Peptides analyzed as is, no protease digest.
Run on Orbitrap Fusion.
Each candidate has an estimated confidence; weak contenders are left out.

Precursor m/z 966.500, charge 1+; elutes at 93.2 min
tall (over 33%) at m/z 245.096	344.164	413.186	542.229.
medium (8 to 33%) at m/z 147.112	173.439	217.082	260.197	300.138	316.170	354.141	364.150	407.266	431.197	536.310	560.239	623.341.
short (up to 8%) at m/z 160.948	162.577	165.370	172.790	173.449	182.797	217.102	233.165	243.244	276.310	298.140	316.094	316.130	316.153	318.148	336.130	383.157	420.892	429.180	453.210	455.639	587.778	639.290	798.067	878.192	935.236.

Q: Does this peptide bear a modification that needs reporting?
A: Yes, list acetylation on the N-terminus.

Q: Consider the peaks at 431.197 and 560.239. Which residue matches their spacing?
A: The gap amounts to 129.042; the matching residue is glutamate (E) at residue mass 129.043.

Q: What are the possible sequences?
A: [+42.0106]-AMVSEFLK - 99%

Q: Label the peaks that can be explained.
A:
* 344.164 = b3
* 245.096 = b2
* 413.186 = b4-H2O
* 542.229 = b5-H2O
* 431.197 = b4
* 407.266 = y3
* 623.341 = y5
* 316.170 = a3
* 260.197 = y2
* 364.150 = internal-SEF
* 147.112 = y1
* 300.138 = internal-MVS-H2O
* 217.082 = internal-SE
* 560.239 = b5
* 536.310 = y4
* 298.140 = internal-VSE-H2O
* 316.153 = internal-VSE
* 318.148 = internal-MVS
* 217.102 = a2

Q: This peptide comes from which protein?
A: Annexin A1 (ANXA1, P04083), residues 2 to 9.

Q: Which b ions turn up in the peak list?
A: b2, b3, b4 and b5.

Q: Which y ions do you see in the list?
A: y1, y2, y3, y4 and y5.